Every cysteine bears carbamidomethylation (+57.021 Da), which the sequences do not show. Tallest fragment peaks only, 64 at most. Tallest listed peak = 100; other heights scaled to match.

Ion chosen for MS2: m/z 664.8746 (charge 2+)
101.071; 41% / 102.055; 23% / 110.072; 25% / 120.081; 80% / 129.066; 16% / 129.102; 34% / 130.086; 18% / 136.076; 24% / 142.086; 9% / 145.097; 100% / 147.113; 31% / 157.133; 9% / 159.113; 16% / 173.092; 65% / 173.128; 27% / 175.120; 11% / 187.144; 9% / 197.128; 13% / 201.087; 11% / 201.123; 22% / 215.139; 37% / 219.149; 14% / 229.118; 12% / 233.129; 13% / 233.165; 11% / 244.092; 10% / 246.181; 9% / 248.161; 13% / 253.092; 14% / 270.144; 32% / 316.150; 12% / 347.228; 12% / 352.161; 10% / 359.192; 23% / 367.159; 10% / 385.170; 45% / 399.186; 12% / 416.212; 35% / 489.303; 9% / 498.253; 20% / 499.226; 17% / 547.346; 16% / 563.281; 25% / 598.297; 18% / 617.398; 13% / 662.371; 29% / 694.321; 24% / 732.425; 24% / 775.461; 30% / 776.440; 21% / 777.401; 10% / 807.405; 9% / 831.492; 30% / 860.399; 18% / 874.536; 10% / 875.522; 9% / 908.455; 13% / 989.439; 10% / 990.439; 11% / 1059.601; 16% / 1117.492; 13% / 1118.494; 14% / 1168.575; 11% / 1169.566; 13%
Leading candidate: (fo)-LQDLVDKLQTK, probability 90%
PTMs: formylation on the N-terminus | Calculated mass: 1327.7347 Da | Precursor error: -0.1 ppm | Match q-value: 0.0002
Peak assignments: Q immonium 101.07, y1-H2O 129.10, y1-NH3 130.09, b1 142.09, y1 147.11, y2 248.16, b2 270.14, y3-NH3 359.19, b3-H2O 367.16, b3 385.17, y4 489.30, b4 498.25, y5 617.40, y6 732.43, y7 831.49, y9 1059.60

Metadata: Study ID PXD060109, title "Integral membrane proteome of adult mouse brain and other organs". Material from Mus musculus was analysed. Experimental condition: genotype: wild type; material: skeletal muscle; extract: integral membrane fraction (carbonate-extracted); time: adult. The peptides come from proteins digested with trypsin.